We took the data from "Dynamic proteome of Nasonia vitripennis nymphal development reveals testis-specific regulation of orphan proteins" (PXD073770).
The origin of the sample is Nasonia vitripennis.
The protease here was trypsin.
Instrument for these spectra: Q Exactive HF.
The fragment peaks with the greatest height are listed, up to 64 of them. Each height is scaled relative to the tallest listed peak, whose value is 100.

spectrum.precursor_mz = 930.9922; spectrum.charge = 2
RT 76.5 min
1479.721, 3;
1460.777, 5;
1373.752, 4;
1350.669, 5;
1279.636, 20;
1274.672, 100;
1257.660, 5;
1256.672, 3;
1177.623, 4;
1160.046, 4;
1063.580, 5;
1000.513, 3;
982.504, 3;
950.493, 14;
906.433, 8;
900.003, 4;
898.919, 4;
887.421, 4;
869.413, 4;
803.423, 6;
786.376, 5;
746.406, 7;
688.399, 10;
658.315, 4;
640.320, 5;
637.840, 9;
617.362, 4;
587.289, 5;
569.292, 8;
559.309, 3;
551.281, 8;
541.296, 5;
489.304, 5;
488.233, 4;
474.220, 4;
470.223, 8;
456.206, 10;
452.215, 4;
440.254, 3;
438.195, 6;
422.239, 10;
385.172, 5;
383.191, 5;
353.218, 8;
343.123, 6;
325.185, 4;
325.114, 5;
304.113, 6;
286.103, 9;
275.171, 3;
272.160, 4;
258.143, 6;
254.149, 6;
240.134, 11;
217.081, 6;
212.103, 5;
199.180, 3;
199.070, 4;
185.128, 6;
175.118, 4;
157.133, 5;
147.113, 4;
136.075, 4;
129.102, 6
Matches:
1. ALSESVPNIFDAQTIQK, 0.99
Elemental formula: C82H133N21O28; Precursor error: +3.7 ppm; Matched intensity: 60%; Bonds covered: 14 of 16; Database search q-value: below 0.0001; From protein: 26S proteasome non-ATPase regulatory subunit 5 (100121384, A0A7M7G656); Protein's organism: Nasonia vitripennis; Precursor neutral mass: 1859.970 Da; Stretches of unproven order: A1-L2, T14-I15
Fragment ions:
1479.721, 3 unassigned;
1460.777, 5 y(13);
1373.752, 4 y(12);
1350.669, 5 unassigned;
1279.636, 20 unassigned;
1274.672, 100 y(11);
1257.660, 5 y(11)-NH3;
1256.672, 3 y(11)-H2O;
1177.623, 4 y(10);
1160.046, 4 unassigned;
1063.580, 5 y(9);
1000.513, 3 unassigned;
982.504, 3 unassigned;
950.493, 14 y(8);
906.433, 8 unassigned;
900.003, 4 unassigned;
898.919, 4 unassigned;
887.421, 4 unassigned;
869.413, 4 unassigned;
803.423, 6 y(7);
786.376, 5 unassigned;
746.406, 7 unassigned;
688.399, 10 y(6);
658.315, 4 int(PNIFDA);
640.320, 5 unassigned;
637.840, 9 y(11)++;
617.362, 4 y(5);
587.289, 5 unassigned;
569.292, 8 b(6)-H2O;
559.309, 3 unassigned;
551.281, 8 unassigned;
541.296, 5 unassigned;
489.304, 5 y(4);
488.233, 4 b(5);
474.220, 4 unassigned;
470.223, 8 b(5)-H2O;
456.206, 10 unassigned;
452.215, 4 unassigned;
440.254, 3 unassigned;
438.195, 6 unassigned;
422.239, 10 unassigned;
385.172, 5 unassigned;
383.191, 5 b(4)-H2O;
353.218, 8 unassigned;
343.123, 6 unassigned;
325.185, 4 int(PNI);
325.114, 5 unassigned;
304.113, 6 int(SES);
286.103, 9 int(SES-H2O);
275.171, 3 y(2);
272.160, 4 b(3);
258.143, 6 y(2)-NH3;
254.149, 6 b(3)-H2O;
240.134, 11 unassigned;
217.081, 6 int(SE);
212.103, 5 int(PN);
199.180, 3 unassigned;
199.070, 4 int(SE-H2O);
185.128, 6 b(2);
175.118, 4 unassigned;
157.133, 5 a(2);
147.113, 4 y(1);
136.075, 4 unassigned;
129.102, 6 y(1)-H2O